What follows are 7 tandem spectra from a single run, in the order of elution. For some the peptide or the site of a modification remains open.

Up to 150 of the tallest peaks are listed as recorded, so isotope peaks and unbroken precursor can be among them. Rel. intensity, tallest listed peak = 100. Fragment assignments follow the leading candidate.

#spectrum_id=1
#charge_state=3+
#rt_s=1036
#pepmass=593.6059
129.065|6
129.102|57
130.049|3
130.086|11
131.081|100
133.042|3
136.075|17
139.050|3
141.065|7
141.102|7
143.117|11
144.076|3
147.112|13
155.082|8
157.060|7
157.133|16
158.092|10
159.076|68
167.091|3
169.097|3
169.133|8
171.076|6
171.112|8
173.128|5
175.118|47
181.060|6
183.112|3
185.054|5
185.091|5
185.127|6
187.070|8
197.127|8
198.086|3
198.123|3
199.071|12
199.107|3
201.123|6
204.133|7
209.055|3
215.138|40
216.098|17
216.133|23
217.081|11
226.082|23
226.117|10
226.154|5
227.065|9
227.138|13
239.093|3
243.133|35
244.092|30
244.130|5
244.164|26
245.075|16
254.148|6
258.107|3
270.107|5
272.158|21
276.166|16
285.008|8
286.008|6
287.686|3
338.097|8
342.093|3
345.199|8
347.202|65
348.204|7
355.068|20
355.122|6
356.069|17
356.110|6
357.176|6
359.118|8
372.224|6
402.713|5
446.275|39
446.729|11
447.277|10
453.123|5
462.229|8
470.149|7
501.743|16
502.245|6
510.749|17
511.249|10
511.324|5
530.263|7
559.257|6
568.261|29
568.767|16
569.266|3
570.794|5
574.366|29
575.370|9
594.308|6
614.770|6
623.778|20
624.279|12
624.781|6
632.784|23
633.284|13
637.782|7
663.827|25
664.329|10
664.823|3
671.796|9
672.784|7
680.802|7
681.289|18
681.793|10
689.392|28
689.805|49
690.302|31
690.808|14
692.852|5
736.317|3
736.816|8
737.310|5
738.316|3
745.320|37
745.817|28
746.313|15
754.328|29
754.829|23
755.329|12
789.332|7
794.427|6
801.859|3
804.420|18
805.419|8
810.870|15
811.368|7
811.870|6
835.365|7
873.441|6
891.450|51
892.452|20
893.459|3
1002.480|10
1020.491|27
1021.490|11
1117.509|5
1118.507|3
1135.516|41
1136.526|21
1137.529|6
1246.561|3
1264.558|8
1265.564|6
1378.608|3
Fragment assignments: none made
First choice: no peptide assigned
Neutral mass: 1777.796 Da

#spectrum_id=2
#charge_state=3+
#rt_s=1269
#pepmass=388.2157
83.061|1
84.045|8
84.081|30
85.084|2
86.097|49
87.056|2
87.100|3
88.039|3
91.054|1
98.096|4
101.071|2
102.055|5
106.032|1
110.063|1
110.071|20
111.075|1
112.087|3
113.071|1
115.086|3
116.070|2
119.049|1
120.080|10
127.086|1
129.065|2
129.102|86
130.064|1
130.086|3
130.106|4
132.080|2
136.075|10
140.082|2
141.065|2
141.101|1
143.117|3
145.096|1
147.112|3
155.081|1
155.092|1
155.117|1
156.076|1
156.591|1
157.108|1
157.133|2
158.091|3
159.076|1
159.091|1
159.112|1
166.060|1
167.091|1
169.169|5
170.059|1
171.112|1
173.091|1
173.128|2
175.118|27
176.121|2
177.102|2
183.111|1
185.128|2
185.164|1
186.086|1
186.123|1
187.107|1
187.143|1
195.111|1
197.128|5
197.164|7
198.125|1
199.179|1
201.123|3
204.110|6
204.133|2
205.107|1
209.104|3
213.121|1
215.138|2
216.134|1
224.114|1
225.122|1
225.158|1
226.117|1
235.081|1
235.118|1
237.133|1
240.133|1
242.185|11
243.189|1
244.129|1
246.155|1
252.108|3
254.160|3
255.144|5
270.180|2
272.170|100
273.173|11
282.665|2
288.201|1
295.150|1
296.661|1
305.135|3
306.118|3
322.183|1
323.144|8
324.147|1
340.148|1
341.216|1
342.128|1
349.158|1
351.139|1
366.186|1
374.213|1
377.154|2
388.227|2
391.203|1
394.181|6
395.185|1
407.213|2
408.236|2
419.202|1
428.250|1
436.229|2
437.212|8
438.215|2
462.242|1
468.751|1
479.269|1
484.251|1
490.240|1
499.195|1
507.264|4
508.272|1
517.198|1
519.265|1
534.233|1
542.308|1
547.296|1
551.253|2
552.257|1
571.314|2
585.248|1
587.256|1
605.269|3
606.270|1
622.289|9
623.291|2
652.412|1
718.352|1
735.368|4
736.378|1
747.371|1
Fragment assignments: none made
First choice: no peptide assigned
Neutral mass: 1161.625 Da

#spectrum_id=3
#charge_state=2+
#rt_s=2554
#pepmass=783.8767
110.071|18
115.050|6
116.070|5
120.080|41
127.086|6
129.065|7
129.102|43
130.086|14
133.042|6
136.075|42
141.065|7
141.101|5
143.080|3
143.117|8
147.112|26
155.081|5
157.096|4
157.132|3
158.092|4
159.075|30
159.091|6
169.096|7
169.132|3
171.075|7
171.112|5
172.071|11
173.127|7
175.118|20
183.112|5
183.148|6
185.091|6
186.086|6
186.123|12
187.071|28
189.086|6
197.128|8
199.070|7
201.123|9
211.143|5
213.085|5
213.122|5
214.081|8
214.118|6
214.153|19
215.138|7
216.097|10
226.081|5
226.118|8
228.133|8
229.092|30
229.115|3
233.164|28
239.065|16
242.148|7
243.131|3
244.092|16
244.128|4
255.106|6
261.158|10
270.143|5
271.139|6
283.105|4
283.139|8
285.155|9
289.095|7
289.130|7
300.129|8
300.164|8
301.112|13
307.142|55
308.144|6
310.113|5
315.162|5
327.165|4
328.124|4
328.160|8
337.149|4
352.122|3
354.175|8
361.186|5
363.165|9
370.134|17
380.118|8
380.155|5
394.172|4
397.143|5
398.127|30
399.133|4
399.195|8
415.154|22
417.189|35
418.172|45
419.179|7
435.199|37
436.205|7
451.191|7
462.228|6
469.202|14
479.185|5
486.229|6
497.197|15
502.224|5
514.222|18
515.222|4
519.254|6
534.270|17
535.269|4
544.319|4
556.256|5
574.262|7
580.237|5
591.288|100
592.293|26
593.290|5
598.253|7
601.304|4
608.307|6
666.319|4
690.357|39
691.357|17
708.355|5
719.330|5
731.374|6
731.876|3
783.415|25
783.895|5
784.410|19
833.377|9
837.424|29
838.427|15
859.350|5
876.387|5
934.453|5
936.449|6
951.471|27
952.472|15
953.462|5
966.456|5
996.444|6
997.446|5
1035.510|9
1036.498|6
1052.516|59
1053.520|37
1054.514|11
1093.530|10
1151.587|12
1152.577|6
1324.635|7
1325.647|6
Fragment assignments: 115.050: GG internal | 120.080: F immonium | 129.065: AG internal | 129.102: y1-H2O | 130.086: y1-NH3 | 133.042: C(cam) immonium | 147.112: y1 | 157.096: VG internal | 159.075: a2 | 172.071: GN internal | 173.127: VT-CO internal | 183.112: VT-H2O internal | 186.086: AGG internal | 186.123: NV-CO internal | 187.071: b2 | 201.123: VT internal | 214.118: NV internal | 216.097: a3 | 226.081: b3-H2O | 228.133: VQ internal | 229.092: GGN internal | 244.092: b3 | 271.139: GNV internal | 283.105: b4-H2O | 285.155: GVQ internal | 289.095: QC[Carbamidomethyl] internal | 289.130: y2-H2O | 300.129: AGGN internal | 301.112: b4 | 307.142: y2 | 308.144: y2 13C | 315.162: NVT internal | 328.160: GGNV internal | 361.186: NFV internal | 363.165: TNF internal | 397.143: b5-H2O | 398.127: b5-NH3 | 399.133: b5-NH3 13C | 415.154: b5 | 417.189: y3-H2O | 418.172: y3-NH3 | 419.179: y3-NH3 13C | 435.199: y3 | 436.205: y3 13C | 486.229: a6 | 497.197: b6-NH3 | 514.222: b6 | 515.222: b6 13C | 534.270: y4 | 535.269: y4 13C | 574.262: y5-NH3 | 591.288: y5 | 592.293: y5 13C | 593.290: y5 13C2 | 690.357: y6 | 691.357: y6 13C | 837.424: y7 | 838.427: y7 13C | 859.350: b9-NH3 | 876.387: b9 | 951.471: y8 | 952.472: y8 13C | 1052.516: y9 | 1053.520: y9 13C | 1054.514: y9 13C2 | 1151.587: y10
First choice: DAGGNVTNFVGVQC[Carbamidomethyl]K at M+1
Estimated confidence: 99%
Neutral mass: 1565.739 Da (M+1 peak)

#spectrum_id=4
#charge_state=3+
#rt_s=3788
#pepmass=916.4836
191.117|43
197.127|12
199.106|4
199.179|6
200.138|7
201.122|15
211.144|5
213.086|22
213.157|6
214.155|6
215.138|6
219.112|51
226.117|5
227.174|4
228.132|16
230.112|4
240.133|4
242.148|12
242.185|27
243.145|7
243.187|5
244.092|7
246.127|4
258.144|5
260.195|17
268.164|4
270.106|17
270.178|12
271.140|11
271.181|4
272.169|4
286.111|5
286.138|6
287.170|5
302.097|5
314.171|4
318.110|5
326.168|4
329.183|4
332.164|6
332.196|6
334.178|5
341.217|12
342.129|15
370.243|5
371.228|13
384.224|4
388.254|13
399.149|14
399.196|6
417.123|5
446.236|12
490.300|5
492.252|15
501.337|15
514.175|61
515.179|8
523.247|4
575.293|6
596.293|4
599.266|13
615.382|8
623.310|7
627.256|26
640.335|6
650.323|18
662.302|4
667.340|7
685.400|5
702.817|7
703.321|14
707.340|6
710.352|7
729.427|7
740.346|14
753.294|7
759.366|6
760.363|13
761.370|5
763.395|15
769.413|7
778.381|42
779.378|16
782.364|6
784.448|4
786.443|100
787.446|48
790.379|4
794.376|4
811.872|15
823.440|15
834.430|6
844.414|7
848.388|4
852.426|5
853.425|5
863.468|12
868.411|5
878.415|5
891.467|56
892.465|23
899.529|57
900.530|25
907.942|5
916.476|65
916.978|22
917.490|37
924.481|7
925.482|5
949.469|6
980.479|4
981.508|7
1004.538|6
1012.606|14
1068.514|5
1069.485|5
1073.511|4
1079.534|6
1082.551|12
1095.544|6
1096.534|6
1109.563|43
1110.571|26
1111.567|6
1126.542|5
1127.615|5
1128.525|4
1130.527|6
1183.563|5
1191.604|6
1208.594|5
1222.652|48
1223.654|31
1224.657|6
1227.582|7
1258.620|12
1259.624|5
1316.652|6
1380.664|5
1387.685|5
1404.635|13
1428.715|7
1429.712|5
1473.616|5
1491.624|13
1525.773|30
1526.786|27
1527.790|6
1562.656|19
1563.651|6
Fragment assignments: 191.117: a2 | 219.112: b2 | 242.185: y2-H2O | 243.187: y2-H2O 13C | 260.195: y2 | 268.164: LPG internal | 286.111: GNN internal | 332.196: b3 | 370.243: y3-H2O | 371.228: y3-NH3 | 388.254: y3 | 399.149: PD[Carbamidomethyl]E internal | 399.196: IGNN internal | 417.123: D[Carbamidomethyl]ED internal | 492.252: PGSHL internal | 501.337: y4 | 514.175: PD[Carbamidomethyl]ED internal | 515.179: PD[Carbamidomethyl]ED internal 13C | 615.382: y5 | 627.256: PD[Carbamidomethyl]EDL internal | 710.352: b7 | 729.427: y6 | 740.346: PD[Carbamidomethyl]EDLI internal | 763.395: y13++ | 769.413: y7-NH3 | 786.443: y7 | 787.446: y7 13C | 823.440: b8 | 868.411: b16++ | 899.529: y8 | 900.530: y8 13C | 916.476: p+++ | 924.481: b9 | 925.482: b9 13C | 981.508: b10 | 1012.606: y9 | 1109.563: b11 | 1110.571: b11 13C | 1111.567: b11 13C2 | 1127.615: y10 | 1222.652: b12 | 1223.654: b12 13C | 1224.657: b12 13C2 | 1428.715: y12 | 1429.712: y12 13C | 1525.773: y13 | 1526.786: y13 13C | 1527.790: y13 13C2
First choice: AFLPGSHLTGQLPD[Carbamidomethyl]EDLIGNNLQLK
Estimated confidence: 25%
Close rivals: AFLPGSHLTGQLPDED[Carbamidomethyl]LIGNNLQLK, 25%; AFLPGSHLTGQLPDE[Carbamidomethyl]DLIGNNLQLK, 25%
Neutral mass: 2746.429 Da

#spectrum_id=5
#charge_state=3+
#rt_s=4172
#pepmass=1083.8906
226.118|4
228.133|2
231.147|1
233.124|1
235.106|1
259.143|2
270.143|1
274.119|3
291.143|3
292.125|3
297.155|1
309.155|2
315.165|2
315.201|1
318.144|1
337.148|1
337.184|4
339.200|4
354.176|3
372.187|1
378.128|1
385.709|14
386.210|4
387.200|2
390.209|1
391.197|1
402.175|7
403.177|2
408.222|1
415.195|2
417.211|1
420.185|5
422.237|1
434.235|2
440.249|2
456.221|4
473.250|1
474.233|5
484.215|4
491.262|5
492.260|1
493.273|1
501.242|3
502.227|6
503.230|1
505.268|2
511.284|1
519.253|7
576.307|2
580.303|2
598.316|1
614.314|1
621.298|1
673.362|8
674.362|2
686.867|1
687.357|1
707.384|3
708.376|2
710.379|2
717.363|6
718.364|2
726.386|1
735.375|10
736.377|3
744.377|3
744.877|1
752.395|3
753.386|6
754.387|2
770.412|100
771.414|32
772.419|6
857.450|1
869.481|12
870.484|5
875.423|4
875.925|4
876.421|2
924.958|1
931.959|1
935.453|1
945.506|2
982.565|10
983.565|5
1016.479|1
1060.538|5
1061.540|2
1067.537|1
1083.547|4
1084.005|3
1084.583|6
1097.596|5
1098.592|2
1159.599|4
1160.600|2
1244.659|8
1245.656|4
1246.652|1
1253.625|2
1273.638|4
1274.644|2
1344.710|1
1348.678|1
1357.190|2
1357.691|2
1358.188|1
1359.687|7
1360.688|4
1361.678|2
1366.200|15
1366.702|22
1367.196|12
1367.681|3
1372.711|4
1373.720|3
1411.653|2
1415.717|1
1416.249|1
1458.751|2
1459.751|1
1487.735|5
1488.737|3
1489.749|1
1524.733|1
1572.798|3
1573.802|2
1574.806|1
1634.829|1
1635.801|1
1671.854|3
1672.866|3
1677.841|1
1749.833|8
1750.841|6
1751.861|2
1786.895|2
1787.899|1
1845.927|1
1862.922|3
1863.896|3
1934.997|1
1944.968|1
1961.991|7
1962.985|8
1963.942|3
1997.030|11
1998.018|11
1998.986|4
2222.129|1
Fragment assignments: 226.118: PQ internal | 228.133: QV internal | 235.106: FS internal | 259.143: y2-NH3 | 274.119: b3-H2O | 292.125: b3 | 297.155: SQV-H2O internal | 315.165: SQV internal | 337.184: y7++ | 339.200: PQL internal | 378.128: DFD internal | 385.709: y8++ | 386.210: y8++ 13C | 402.175: b4-H2O | 403.177: b4-H2O 13C | 417.211: y4-NH3 | 420.185: b4 | 434.235: y4 | 440.249: PQLT internal | 491.262: a5 | 501.242: b5-H2O | 502.227: b5-NH3 | 503.230: b5-NH3 13C | 505.268: y5 | 511.284: PQLTA internal | 519.253: b5 | 576.307: y6 | 598.316: PQLTAS internal | 614.314: y12-NH3++ | 673.362: y7 | 674.362: y7 13C | 752.395: y8-H2O | 753.386: y8-NH3 | 754.387: y8-NH3 13C | 770.412: y8 | 771.414: y8 13C | 772.419: y8 13C2 | 857.450: b8 | 869.481: y9 | 870.484: y9 13C | 982.565: y10 | 983.565: y10 13C | 1067.537: y20++ | 1097.596: y11 | 1098.592: y11 13C | 1244.659: y12 | 1245.656: y12 13C | 1246.652: y12 13C2 | 1253.625: b12 | 1357.190: y26-H2O++ | 1357.691: y26-H2O++ 13C | 1358.188: y26-H2O++ 13C2 | 1359.687: y13 | 1360.688: y13 13C | 1366.200: y26++ | 1366.702: y26++ 13C | 1367.196: y26++ 13C2 | 1415.717: y27++ | 1458.751: y14 | 1459.751: y14 13C | 1487.735: b29++ | 1572.798: y15 | 1573.802: y15 13C | 1574.806: y15 13C2 | 1671.854: y16 | 1672.866: y16 13C | 1677.841: b16 | 1786.895: y17 | 1787.899: y17 13C | 1997.030: y19 | 1998.018: y19 13C
First choice: GFSQVPQLTASHPIDVNVDFDLVPPAATGTR
Estimated confidence: 75%
Neutral mass: 3248.650 Da

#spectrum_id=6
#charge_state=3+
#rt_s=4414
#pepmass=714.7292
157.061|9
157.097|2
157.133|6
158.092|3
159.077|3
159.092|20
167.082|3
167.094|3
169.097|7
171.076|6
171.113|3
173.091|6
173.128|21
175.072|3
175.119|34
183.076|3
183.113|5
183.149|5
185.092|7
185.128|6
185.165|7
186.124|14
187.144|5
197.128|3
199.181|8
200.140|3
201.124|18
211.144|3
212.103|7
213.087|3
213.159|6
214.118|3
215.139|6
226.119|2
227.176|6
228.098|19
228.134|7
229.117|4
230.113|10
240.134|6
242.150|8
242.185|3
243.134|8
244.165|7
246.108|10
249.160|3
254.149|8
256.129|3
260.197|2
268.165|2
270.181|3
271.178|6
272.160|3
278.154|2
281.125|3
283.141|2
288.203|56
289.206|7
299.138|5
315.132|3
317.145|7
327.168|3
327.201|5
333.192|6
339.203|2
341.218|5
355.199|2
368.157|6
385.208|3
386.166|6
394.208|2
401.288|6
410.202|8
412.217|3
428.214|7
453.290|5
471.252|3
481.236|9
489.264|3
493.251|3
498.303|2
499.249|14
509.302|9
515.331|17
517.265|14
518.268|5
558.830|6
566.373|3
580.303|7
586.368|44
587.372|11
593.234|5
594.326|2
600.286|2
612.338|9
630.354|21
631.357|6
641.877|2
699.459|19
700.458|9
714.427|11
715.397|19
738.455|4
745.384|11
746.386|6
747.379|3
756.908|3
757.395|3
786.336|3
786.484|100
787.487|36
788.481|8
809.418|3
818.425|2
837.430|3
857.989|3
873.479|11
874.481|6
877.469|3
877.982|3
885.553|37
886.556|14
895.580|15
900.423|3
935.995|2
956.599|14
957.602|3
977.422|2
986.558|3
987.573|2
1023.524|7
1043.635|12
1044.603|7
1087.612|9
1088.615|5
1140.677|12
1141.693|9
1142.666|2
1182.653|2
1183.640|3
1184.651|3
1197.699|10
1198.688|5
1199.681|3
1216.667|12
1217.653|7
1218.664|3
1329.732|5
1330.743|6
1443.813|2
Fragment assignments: 157.061: b2-H2O | 157.097: PS-CO internal | 157.133: LA-CO internal | 158.092: y1-NH3 | 159.077: SA internal | 167.082: PS-H2O internal | 171.113: LG internal | 173.128: SL-CO internal | 175.072: b2 | 175.119: y1 | 183.113: SL-H2O internal | 185.092: PS internal | 185.128: LA internal | 199.181: LL-CO internal | 200.140: NL-CO internal | 201.124: SL internal | 212.103: SAA-H2O internal | 227.176: LL internal | 228.098: b3-H2O | 228.134: NL internal | 230.113: SAA internal | 246.108: b3 | 254.149: ASL-H2O internal | 256.129: PSA internal | 271.178: y2-NH3 | 272.160: ASL internal | 288.203: y2 | 289.206: y2 13C | 299.138: b4-H2O | 317.145: b4 | 341.218: NLL internal | 355.199: PSAV internal | 386.166: b5-H2O | 401.288: y3 | 489.264: a6 | 498.303: y4-NH3 | 499.249: b6-H2O | 515.331: y4 | 517.265: b6 | 518.268: b6 13C | 586.368: y5 | 587.372: y5 13C | 612.338: b7-H2O | 630.354: b7 | 631.357: b7 13C | 699.459: y6 | 700.458: y6 13C | 756.908: y16++ | 786.484: y7 | 787.487: y7 13C | 885.553: y8 | 886.556: y8 13C | 956.599: y9 | 957.602: y9 13C | 1043.635: y10 | 1140.677: y11 | 1197.699: y12
First choice: SSAASLLGSGNGPSAVSLANLLR
Estimated confidence: 90%
Mass error: +10.1 ppm
Neutral mass: 2141.166 Da

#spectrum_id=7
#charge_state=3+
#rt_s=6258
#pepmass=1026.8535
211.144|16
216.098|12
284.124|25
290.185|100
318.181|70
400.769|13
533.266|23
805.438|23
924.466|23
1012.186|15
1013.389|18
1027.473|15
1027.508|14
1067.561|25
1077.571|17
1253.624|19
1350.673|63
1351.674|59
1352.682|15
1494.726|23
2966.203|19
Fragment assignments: 216.098: SQ internal | 284.124: PGE internal | 290.185: a2 | 318.181: b2 | 533.266: b4 | 805.438: y7 | 924.466: b7 | 1067.561: y9 | 1253.624: y11 | 1350.673: y12 | 1351.674: y12 13C | 1352.682: y12 13C2 | 1494.726: y14
First choice: [Carbamidomethyl]-FLSQPFFVAEIFTGSPGEYVSLEDTIK
Estimated confidence: 35%
Neutral mass: 3077.539 Da

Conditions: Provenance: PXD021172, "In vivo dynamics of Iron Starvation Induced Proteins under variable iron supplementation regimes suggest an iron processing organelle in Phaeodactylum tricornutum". Taxon: Phaeodactylum tricornutum. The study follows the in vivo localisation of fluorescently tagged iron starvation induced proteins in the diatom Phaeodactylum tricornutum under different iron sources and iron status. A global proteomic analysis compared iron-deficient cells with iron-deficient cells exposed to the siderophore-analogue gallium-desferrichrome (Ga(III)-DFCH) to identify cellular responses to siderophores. Peptides were generated by digestion with trypsin. Run on Q Exactive Plus.